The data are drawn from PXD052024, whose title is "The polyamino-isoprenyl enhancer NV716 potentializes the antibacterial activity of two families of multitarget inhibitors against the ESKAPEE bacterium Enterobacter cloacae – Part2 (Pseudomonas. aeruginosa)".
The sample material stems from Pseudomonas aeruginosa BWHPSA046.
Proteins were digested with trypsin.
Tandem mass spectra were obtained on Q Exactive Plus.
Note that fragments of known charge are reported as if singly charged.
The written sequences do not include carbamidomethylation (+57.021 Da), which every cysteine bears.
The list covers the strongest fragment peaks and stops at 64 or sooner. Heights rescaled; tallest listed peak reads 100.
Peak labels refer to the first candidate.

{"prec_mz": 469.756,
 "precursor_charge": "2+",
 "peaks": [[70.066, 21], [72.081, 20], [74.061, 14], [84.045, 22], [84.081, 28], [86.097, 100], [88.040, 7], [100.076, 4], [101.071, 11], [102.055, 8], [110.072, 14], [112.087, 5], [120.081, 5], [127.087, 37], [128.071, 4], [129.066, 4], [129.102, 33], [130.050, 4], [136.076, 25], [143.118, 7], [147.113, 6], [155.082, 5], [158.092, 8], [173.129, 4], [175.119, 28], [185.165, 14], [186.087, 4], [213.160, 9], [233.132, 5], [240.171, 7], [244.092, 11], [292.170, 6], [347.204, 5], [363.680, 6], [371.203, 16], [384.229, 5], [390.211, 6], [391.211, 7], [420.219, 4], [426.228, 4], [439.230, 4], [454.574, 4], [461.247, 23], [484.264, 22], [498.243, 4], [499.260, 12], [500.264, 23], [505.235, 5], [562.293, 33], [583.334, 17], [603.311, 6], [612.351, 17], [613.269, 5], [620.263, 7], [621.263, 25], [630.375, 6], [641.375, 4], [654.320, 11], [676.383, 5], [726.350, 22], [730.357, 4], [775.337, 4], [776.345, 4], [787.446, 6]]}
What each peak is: Imm-V = 72.081, Imm-E-H2O = 84.045, Imm-L/I = 86.097, Imm-D = 88.040, Imm-E = 102.055, Imm-H = 110.072, Imm-R-NH3 = 112.087, y1-NH3 = 158.092, y1 = 175.119, a2 = 185.165, b2 = 213.160, y6^2+ = 363.680, y7^2+ = 420.219, parent-NH3^2+ = 461.247, y4 = 498.243, y5 = 613.269, y6 = 726.350
Proposed peptides:
1) VLLDEHGR (confidence 99%)
Elemental formula: C40H67N13O13
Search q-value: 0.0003
Residues the ladder does not order: E5-G7